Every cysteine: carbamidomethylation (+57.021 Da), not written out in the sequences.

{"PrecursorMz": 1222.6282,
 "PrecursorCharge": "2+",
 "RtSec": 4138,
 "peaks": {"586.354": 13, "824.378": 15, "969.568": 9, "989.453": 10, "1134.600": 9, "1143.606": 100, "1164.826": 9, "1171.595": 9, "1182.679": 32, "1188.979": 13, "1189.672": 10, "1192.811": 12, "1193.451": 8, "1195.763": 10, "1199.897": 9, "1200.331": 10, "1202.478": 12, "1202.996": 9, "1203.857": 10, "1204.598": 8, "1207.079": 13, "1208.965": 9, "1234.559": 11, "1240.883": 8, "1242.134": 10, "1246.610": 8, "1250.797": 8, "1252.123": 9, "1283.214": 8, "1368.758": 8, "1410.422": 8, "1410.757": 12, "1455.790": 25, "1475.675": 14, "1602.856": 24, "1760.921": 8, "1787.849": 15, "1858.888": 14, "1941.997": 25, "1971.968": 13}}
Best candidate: [Carbamyl]-DPESVLSAFSWNVLQAALQTPK 35%
Peak assignments:
| m/z | ion |
|---|---|
| 586.354 | y5 |
| 824.378 | b8-H2O |
| 969.568 | y9 |
| 989.453 | b9 |
| 1134.600 | y21-H2O++ |
| 1143.606 | y21++ |
| 1182.679 | y11 |
| 1368.758 | y12 |
| 1455.790 | y13 |
| 1475.675 | b13 |
| 1602.856 | y14 |
| 1760.921 | y16 |
| 1787.849 | b16 |
| 1858.888 | b17 |
| 1971.968 | b18 |

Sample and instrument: The enzyme used for digestion was trypsin. Mass spectrometer: LTQ Orbitrap. Fragmentation method: CID.